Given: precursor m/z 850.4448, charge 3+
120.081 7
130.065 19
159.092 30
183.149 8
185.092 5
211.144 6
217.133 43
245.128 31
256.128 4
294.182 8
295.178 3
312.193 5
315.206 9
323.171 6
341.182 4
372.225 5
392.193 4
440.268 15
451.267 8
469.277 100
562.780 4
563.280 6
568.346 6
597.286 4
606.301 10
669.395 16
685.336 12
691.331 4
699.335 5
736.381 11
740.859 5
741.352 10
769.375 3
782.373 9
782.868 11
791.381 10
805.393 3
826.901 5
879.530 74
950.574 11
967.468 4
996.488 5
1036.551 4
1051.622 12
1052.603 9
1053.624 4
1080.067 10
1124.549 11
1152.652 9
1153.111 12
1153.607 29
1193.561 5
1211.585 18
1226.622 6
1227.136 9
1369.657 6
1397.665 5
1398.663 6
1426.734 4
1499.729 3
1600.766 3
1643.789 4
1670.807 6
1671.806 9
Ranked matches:
- PFFSTRPYQSWTTAPITVPGPAK [0.99]
Theoretical neutral mass: 2548.3114 Da; Precursor error: +0.4 ppm; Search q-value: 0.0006; Observed mass: 2548.313 Da
Peak labels: 120.081 (F immonium), 159.092 (W immonium), 183.149 (internal PI-CO), 211.144 (internal PI), 217.133 (a2), 245.128 (b2), 294.182 (internal PIT-H2O), 312.193 (internal PIT), 315.206 (y3), 323.171 (internal PGPA), 372.225 (y4), 392.193 (b3), 440.268 (y9++), 469.277 (y5), 562.780 (b9++), 563.280 (b9++ 13C), 568.346 (y6), 597.286 (b10-H2O++), 606.301 (b10++), 669.395 (y7), 699.335 (b11++), 736.381 (b6), 740.859 (b12-H2O++), 741.352 (b12-NH3++), 791.381 (b13-H2O++), 826.901 (b14-H2O++), 879.530 (y9), 950.574 (y10), 996.488 (b8), 1051.622 (y11), 1124.549 (b9), 1152.652 (y12), 1153.111 (y21++), 1153.607 (y21++ 13C), 1193.561 (b10-H2O), 1211.585 (b10), 1226.622 (y22++), 1397.665 (b11), 1398.663 (b11 13C), 1670.807 (b14), 1671.806 (b14 13C)

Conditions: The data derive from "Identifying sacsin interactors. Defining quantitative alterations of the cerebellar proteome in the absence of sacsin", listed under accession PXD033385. Species in the dataset: Homo sapiens and Mus musculus. The sample: strain: C57BL/6; material: cerebellum; genotype: wild type; extract: whole tissue lysate (8 M urea); method: Orbitrap Exploris 480. The proteins were cleaved with trypsin. Precursor fragmentation: HCD.